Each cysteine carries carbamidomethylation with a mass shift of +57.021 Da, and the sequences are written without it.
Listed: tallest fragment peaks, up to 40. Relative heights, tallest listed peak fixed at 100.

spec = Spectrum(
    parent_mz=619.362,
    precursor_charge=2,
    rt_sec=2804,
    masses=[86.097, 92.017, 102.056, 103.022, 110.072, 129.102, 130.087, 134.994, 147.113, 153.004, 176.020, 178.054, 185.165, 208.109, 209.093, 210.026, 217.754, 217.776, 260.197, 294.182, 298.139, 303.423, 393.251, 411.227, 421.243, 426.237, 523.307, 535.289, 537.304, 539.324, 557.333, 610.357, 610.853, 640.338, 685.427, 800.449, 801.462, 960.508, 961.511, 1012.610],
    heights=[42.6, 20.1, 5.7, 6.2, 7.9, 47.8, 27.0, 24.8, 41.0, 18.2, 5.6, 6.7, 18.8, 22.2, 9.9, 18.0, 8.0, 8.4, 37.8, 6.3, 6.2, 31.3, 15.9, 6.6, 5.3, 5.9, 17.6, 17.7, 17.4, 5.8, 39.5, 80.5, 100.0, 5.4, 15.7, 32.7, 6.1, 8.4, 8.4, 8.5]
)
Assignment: QPLVDKPAEIK
Reliability: almost certain
Modifications: none | Chemical formula: C56H96N14O17 | Theoretical neutral mass: 1236.7078 Da | Intensity explained: 72% | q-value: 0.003 | Source protein: [histone H3]-lysine(36) N-trimethyltransferase (Dvir\GJ13235, B4LGJ8) | Location: 610-620 | Taxon: Drosophila virilis | Neutral mass: 1236.709 Da | Residues the ladder does not order: Q1-P2, L3-V4, P7-E9
Fragment matches: 86.097 is imm. L/I, 102.056 is imm. E, 129.102 is y1-H2O, 130.087 is y1-NH3, 147.113 is y1, 208.109 is b2-H2O, 209.093 is b2-NH3, 260.197 is y2, 298.139 is int(PAE), 411.227 is int(PAEI), 421.243 is b4-NH3, 426.237 is int(KPAE), 535.289 is b5-H2O, 537.304 is b10-H2O^2, 539.324 is y5-H2O, 557.333 is y5, 610.357 is precursor-H2O^2, 610.853 is precursor-NH3^2, 685.427 is y6, 800.449 is y7, 960.508 is b9-H2O, 961.511 is b9-NH3, 1012.610 is y9

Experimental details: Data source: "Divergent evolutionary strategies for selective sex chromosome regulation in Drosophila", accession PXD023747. The biological source of the sample is Drosophila virilis. The study asks how the dosage compensation complex selects X-chromosome binding sites in Drosophila virilis compared with D. melanogaster. FLAG-tagged virilis MSL2 was affinity-purified and its interacting proteins identified by label-free mass spectrometry against FLAG-only control pull-downs, with 4 biological replicates each. The sample: treatment: FLAG-only control pull-down; extract: anti-FLAG affinity purification, on-bead tryptic digest. Proteolysis was carried out with trypsin. For these measurements the instrument was Q Exactive HF and fragmentation was done by HCD.